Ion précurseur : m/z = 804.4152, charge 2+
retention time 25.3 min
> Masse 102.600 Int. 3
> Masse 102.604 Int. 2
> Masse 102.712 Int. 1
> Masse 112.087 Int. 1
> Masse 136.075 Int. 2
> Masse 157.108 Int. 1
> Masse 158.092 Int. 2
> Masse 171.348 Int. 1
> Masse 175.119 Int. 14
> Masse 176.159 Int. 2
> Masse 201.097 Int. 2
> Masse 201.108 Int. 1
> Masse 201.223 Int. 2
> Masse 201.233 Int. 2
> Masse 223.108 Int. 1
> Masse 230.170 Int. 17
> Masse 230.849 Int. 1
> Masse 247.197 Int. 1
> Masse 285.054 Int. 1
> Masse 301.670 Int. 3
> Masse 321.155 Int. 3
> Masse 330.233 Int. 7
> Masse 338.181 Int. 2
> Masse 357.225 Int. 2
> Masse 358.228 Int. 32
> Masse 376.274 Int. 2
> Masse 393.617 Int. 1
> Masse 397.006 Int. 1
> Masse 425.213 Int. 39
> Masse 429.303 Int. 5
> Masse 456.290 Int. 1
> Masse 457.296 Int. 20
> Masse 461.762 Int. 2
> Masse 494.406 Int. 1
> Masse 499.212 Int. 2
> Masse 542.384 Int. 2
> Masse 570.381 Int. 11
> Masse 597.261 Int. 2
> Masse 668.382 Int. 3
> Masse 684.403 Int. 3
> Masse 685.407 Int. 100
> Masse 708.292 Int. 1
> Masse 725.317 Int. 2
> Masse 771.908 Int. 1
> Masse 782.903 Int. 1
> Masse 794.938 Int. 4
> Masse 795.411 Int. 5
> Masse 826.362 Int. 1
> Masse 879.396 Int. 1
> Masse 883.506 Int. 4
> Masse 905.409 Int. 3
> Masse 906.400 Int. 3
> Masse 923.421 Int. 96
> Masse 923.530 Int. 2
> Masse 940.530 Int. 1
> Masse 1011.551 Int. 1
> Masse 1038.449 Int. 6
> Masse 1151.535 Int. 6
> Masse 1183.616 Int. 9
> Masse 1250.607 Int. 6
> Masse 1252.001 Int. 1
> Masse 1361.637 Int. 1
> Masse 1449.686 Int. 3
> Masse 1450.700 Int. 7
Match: (tmt)-QVLDPTGAGDSYR, 99%
Chemical formula: C66[13C]4H111N18[15N]O24
Calculated mass: 1606.8154 Da
Error: +0.3 ppm
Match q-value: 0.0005
Source protein: Carbohydrate kinase family protein (DQK91_09390, A0A6P1ZHZ5)
Position in protein: 244-256
Observed mass: 1606.816 Da
Order taken from the database: G9-D10
Peak annotations:
112.087 R-NH3 immonium
136.075 Y immonium
157.108 y1-H2O
158.092 y1-NH3
175.119 y1
230.170 tag ion
321.155 y2-NH3
330.233 a1
338.181 y2
358.228 b1
425.213 y3
429.303 a2
457.296 b2
499.212 PTGAGD internal
542.384 a3
570.381 b3
597.261 y5
668.382 b4-NH3
685.407 b4
708.292 y7-NH3
725.317 y7
795.411 prec-H2O^2+
826.362 y8
883.506 b6
905.409 y9-H2O
906.400 y9-NH3
923.421 y9
940.530 b7
1038.449 y10
1151.535 y11
1183.616 b10
1250.607 y12

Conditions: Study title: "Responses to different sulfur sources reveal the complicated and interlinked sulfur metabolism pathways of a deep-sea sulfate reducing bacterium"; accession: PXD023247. Source species: Oceanidesulfovibrio marinus. The sample: run type: fraction series; strain: CS1; material: cells. Proteolysis was carried out with trypsin. Spectra were acquired by HCD fragmentation; the instrument was Q Exactive Plus.